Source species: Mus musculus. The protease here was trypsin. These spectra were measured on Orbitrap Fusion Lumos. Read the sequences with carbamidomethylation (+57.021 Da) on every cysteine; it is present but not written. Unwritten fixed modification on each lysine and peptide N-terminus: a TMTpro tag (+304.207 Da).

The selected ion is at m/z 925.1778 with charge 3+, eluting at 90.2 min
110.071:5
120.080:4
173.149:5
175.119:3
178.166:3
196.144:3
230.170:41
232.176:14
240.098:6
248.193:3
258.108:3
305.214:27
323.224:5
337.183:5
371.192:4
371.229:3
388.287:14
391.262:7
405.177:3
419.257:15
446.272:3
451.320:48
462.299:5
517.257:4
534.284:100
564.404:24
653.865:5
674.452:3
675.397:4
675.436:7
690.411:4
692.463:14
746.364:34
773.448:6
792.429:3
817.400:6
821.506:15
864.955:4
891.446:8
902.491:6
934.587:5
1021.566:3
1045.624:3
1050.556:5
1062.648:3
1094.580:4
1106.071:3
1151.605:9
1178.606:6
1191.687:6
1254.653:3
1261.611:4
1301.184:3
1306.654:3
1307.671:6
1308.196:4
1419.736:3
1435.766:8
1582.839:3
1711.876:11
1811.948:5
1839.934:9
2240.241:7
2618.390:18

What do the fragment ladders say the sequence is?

The precursor's neutral mass is 2772.512 Da, given m/z 925.1778 and charge 3+.

The y series is read from the C-terminus and starts from water plus a proton (19.018):
y1 451.320: +432.302 = K(+304.21)
y2 564.404: +113.084 = L/I
y3 692.463: +128.059 = Q
y4 821.506: +129.043 = E
y5 934.587: +113.081 = L/I
y6 1062.648: +128.061 = Q
y7 1191.687: +129.039 = E
y ion 2240.241: +1048.554 = a stretch that the mass alone does not identify
Remaining mass between the last y ion and MH+: 533.28 = a gap that may be D + N, after taking off the terminal +304.21 (this step gives no order)

Reading the b ions from the N-terminus, with a proton (1.007) as the start:
b1 419.257: +418.250 = N with the terminal +304.21
b2 534.284: +115.027 = D
b4 746.364: +212.080 = a gap that may be D + P (this step gives no order)
b5 817.400: +71.036 = A
b ion 1435.766: +618.366 = a gap that may be K(+304.21) + W (this step gives no order)
b ion 1582.839: +147.073 = F
b ion 1711.876: +129.037 = E
b ion 1839.934: +128.058 = Q

That gives ND[212.080 Da]A[618.366 Da]FEQLEQLK; these steps do not settle the rest. L is written for L/I.

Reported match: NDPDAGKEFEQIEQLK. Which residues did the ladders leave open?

212.080 Da is PD, whose residues add up to 212.080.
618.366 Da is GK(+304.21)E, whose residues add up to 618.366.
The whole peptide comes to 2772.512 Da, against 2772.512 measured.

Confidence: confident, 99%
Fragment annotation:
- y1+, 451.32
- y2+, 564.40
- y3+, 692.46
- y4+, 821.51
- y5+, 934.59
- y6+, 1062.65
- y7+, 1191.69
- y14+, 2240.24
- b1+, 419.26
- b2+, 534.28
- b4+, 746.36
- b5+, 817.40
- b7++, 653.87
- b8+, 1435.77
- b9+, 1582.84
- b10+, 1711.88
- b11+, 1839.93
- y3-H2O+, 674.45
- y3-NH3+, 675.44
- y6-NH3+, 1045.62
- b2-NH3+, 517.26
- a1+, 391.26
- a11+, 1811.95
- internal EQ-H2O, 240.10
- internal EQ, 258.11
- internal EQI, 371.19
- internal FEQ, 405.18
- internal AGKE, 690.41
- internal PDAGK, 773.45
- internal PDAGKE, 902.49
- immonium F, 120.08
- cleaved tag, 305.21